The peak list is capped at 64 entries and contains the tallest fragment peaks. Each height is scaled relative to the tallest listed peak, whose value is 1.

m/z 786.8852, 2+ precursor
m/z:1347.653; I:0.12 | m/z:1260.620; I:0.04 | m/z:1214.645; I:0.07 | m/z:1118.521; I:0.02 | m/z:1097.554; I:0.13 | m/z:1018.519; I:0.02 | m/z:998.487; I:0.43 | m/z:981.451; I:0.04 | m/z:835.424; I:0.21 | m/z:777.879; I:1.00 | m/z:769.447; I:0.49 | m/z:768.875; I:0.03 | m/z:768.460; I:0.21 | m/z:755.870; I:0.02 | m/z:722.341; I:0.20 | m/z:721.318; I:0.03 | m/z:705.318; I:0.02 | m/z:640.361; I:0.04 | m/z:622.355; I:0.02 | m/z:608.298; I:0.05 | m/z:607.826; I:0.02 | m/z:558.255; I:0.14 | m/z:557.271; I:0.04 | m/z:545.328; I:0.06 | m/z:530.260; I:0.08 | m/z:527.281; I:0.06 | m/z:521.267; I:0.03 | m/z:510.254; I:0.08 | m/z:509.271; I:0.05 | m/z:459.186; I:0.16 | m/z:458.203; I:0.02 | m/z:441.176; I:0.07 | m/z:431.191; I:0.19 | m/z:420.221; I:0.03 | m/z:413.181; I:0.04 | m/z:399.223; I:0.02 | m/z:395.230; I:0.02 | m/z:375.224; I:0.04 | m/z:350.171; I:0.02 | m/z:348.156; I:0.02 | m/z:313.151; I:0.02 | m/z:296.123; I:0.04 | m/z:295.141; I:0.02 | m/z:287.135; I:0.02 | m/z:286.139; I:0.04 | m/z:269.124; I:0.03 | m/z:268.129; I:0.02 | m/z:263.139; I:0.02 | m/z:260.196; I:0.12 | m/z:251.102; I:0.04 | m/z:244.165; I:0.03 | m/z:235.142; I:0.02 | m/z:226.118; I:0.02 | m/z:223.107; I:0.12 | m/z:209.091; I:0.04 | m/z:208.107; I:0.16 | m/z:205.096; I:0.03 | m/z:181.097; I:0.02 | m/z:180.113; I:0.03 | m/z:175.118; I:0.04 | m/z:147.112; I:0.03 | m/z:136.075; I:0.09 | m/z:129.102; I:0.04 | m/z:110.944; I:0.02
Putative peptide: QPSYVYINSTGTSR (99%)
Mods: none | Chemical formula: C68H105N19O24 | Mass error: -1.4 ppm | Intensity explained: 61% | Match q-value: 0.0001 | Protein: ATP-dependent Clp protease proteolytic subunit (AXG93_1433s1320, A0A176WA01) | Protein positions: 156-169 | Measured neutral mass: 1571.756 Da
Fragment ions:
m/z 136.075: immonium Y
m/z 175.118: y1
m/z 208.107: b2-H2O
m/z 209.091: b2-NH3
m/z 223.107: internal SY-CO
m/z 226.118: b2
m/z 235.142: internal YV-CO
m/z 251.102: internal SY
m/z 263.139: internal YV
m/z 295.141: b3-H2O
m/z 296.123: b3-NH3
m/z 313.151: b3
m/z 348.156: internal PSY
m/z 350.171: internal SYV
m/z 420.221: y4
m/z 458.203: b4-H2O
m/z 459.186: b4-NH3
m/z 521.267: y5
m/z 557.271: b5-H2O
m/z 558.255: b5-NH3
m/z 608.298: y6
m/z 705.318: y7-NH3
m/z 721.318: b6-NH3
m/z 722.341: y7
m/z 777.879: parent-H2O++
m/z 835.424: y8
m/z 998.487: y9
m/z 1097.554: y10
m/z 1260.620: y11
m/z 1347.653: y12

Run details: The sample was obtained from Marchantia polymorpha. Experimental condition: run type: fraction series; material: thallus with rhizoids; pooled conditions: Tak-1, Tak-2, Mpfer-1, Mpmri-1; extract: strong cation exchange fractionation; fraction: SCX fraction 5. Peptides were produced with trypsin as the protease. Instrument and fragmentation method: Q Exactive Plus, HCD.